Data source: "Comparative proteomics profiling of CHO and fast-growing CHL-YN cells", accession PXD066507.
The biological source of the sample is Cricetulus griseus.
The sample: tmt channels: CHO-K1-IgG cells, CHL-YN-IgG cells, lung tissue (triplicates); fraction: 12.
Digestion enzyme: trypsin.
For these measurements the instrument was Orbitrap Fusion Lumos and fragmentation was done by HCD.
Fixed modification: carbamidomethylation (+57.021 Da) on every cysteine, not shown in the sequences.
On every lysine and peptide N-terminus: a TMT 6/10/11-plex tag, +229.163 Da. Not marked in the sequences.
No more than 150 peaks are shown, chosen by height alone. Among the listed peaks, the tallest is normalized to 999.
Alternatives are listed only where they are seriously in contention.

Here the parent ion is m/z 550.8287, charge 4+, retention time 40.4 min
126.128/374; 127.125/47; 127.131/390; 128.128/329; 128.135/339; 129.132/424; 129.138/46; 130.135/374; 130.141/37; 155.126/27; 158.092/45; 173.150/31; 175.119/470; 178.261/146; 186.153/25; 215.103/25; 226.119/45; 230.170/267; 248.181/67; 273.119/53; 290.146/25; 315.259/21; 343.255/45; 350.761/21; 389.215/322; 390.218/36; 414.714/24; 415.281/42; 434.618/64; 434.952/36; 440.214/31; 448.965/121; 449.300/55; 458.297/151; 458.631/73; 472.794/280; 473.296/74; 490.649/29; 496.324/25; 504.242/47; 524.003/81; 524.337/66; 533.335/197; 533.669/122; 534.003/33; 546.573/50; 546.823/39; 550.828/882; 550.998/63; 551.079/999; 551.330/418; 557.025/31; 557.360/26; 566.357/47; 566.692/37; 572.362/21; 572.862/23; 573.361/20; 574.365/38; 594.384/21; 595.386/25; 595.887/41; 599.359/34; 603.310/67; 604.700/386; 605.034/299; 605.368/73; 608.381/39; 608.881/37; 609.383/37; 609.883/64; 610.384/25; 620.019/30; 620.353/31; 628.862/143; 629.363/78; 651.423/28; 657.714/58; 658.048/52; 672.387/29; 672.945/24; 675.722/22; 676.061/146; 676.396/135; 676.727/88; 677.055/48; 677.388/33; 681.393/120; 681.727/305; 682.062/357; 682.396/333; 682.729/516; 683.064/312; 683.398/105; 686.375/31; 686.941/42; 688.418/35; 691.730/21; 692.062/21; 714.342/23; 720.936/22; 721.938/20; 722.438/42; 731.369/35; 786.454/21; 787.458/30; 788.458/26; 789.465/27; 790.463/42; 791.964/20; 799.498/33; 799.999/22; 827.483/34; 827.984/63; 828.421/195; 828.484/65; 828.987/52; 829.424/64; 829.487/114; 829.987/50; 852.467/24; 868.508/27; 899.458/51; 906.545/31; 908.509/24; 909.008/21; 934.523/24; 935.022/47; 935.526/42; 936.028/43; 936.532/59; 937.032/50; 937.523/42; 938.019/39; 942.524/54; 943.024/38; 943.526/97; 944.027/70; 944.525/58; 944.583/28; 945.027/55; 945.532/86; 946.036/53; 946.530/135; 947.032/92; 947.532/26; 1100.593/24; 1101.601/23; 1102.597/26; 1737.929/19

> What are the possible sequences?
LKEDKAPQVDVDR - confident

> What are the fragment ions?
* 126.128 = reporter ion
* 127.125 = reporter ion
* 127.131 = reporter ion
* 128.128 = reporter ion
* 128.135 = reporter ion
* 129.132 = reporter ion
* 129.138 = reporter ion
* 130.135 = reporter ion
* 130.141 = reporter ion
* 158.092 = y(1)-17
* 175.119 = y(1)
* 215.103 = int(VD)
* 226.119 = int(PQ)
* 230.170 = intact tag
* 273.119 = y(2)-17
* 290.146 = y(2)
* 315.259 = a(1)
* 343.255 = b(1)
* 350.761 = b(2)^2
* 389.215 = y(3)
* 390.218 = y(3) isotope
* 414.714 = y(7)^2
* 415.281 = b(3)^2
* 434.618 = b(5)^3
* 434.952 = b(5)^3 isotope
* 440.214 = int(PQVD)
* 458.297 = b(6)^3
* 458.631 = b(6)^3 isotope
* 472.794 = b(4)^2
* 473.296 = int(DK)
* 490.649 = b(7)^3
* 504.242 = y(4)
* 533.335 = b(8)^3
* 533.669 = b(8)^3 isotope
* 534.003 = b(8)^3 2nd isotope
* 546.573 = precursor-17^4
* 546.823 = precursor-17^4 isotope
* 550.828 = precursor^4
* 551.079 = precursor^4 isotope
* 551.330 = precursor^4 2nd isotope
* 566.357 = b(9)^3
* 566.692 = b(9)^3 isotope
* 603.310 = y(5)
* 604.700 = b(10)^3
* 605.034 = b(10)^3 isotope
* 605.368 = b(10)^3 2nd isotope
* 620.019 = y(12)^3
* 620.353 = y(12)^3 isotope
* 628.862 = y(9)^2
* 629.363 = y(9)^2 isotope
* 651.423 = b(5)^2
* 676.061 = b(12)^3
* 676.396 = b(12)^3 isotope
* 676.727 = b(12)^3 2nd isotope
* 686.375 = y(10)^2
* 686.941 = b(6)^2
* 714.342 = y(6)-17
* 731.369 = y(6)
* 799.498 = b(8)^2
* 799.999 = b(8)^2 isotope
* 828.421 = y(7)
* 829.424 = y(7) isotope
* 899.458 = y(8)
* 906.545 = b(10)^2
* 944.583 = b(4)